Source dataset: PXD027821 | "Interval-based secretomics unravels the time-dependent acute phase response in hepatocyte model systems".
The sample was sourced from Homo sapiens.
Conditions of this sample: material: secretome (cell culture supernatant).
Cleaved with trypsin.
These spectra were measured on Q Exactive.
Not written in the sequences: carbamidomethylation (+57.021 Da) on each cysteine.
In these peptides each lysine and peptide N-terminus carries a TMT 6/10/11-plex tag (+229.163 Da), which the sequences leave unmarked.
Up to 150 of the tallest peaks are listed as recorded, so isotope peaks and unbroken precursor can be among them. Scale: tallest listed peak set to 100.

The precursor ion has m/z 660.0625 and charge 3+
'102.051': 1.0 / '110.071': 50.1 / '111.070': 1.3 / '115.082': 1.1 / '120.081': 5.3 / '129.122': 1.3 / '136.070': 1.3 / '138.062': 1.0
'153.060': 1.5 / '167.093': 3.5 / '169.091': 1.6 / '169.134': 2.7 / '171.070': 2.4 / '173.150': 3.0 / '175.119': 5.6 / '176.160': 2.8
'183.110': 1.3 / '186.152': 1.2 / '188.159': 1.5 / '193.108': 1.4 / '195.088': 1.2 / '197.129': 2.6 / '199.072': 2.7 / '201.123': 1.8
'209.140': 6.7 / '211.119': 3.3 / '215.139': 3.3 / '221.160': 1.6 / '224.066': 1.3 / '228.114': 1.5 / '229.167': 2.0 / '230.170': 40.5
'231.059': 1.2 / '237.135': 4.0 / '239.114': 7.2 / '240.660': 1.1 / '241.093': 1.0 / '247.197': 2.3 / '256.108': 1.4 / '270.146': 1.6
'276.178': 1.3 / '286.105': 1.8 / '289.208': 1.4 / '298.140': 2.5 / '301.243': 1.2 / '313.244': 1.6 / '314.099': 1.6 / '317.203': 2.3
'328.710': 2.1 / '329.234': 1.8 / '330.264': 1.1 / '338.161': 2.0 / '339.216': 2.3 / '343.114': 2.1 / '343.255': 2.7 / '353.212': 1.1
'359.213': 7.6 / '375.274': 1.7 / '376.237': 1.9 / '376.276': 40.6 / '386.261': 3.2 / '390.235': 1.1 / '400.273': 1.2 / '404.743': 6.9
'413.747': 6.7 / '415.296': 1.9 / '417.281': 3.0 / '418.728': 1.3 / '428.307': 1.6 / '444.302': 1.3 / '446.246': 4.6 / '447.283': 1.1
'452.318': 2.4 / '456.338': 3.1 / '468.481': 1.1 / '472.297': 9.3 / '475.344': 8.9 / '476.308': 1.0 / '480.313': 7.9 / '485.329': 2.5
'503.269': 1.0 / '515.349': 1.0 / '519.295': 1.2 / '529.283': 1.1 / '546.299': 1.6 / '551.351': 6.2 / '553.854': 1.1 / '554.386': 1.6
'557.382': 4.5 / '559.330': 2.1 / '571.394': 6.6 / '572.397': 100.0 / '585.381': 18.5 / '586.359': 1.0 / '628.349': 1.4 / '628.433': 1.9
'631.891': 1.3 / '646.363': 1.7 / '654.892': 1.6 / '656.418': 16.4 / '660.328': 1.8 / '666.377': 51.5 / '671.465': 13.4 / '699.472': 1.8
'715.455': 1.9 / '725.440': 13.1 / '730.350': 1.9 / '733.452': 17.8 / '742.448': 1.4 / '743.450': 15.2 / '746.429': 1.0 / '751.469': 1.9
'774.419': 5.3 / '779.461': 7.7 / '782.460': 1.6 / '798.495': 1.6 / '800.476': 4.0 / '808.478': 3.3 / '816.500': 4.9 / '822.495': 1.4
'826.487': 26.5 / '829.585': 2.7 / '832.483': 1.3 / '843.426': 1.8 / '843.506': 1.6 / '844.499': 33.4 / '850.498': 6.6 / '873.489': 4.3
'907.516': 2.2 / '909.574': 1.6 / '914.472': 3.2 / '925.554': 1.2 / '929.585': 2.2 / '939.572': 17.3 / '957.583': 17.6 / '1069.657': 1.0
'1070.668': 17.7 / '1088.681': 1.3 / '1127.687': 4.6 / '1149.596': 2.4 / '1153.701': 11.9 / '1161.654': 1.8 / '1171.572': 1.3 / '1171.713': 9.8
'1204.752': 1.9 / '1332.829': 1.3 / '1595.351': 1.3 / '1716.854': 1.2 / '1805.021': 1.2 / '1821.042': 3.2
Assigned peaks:
175.119: y1+ +R
829.585: y5+
415.296: y5++
1332.829: y9+
317.203: b1+ +S
446.246: b2+ +E
559.330: b3+ +I
646.363: b4+ +S
774.419: b5+ +Q
873.489: b6+ +V
1149.596: b8+ +FE
515.349: y2-NH3+
628.433: y3-NH3+
699.472: y4-NH3+
822.495: y12-H2O++
628.349: b4-H2O+
289.208: a1+
746.429: a5+
120.081: Imm-F
230.170: intact tag
Suggested sequence: SEISQVFEIALKR (prob. 90%)
Formula: C84[13C]8H154N20[15N]2O25; Theoretical neutral mass: 1977.1665 Da; Mass error: -0.4 ppm; Intensity explained: 11%; Cleavages seen: 8 of 12; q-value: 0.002; Protein match: Double-stranded RNA-binding protein Staufen homolog 1 (STAU1, O95793); Position in protein: 184-196